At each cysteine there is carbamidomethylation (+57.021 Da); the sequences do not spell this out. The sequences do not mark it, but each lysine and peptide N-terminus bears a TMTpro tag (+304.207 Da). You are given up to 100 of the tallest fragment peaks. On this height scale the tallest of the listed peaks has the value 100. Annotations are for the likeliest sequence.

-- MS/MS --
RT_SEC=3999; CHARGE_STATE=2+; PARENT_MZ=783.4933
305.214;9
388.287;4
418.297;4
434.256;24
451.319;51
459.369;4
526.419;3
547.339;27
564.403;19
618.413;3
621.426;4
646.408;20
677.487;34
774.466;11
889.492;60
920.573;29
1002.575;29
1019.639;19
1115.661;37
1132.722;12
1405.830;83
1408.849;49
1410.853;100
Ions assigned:
451.319	y(1) +K
564.403	y(2) +L
677.487	y(3) +L
920.573	y(5) +QD
1019.639	y(6) +V
1132.722	y(7) +L
434.256	b(1) +E
547.339	b(2) +L
646.408	b(3) +V
774.466	b(4) +Q
889.492	b(5) +D
1002.575	b(6) +L
1115.661	b(7) +L
618.413	a(3)
305.214	whole tag
Peptide: ELVQDLLK
Match confidence: almost certain, 99%
Close rivals: nothing close
Elemental formula: C59[13C]14H126N12[15N]4O20
Calculated mass: 1564.9685 Da
Precursor error: +2.2 ppm
Backbone bonds with an ion: 7 of 7
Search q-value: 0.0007
Organism: Homo sapiens
Measured neutral mass: 1564.972 Da
Order not shown by the fragments: none

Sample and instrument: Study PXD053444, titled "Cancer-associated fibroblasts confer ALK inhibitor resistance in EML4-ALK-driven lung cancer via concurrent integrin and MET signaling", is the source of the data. Sample source (organism): Homo sapiens. Protein cleavage by trypsin. Data were collected on Q Exactive.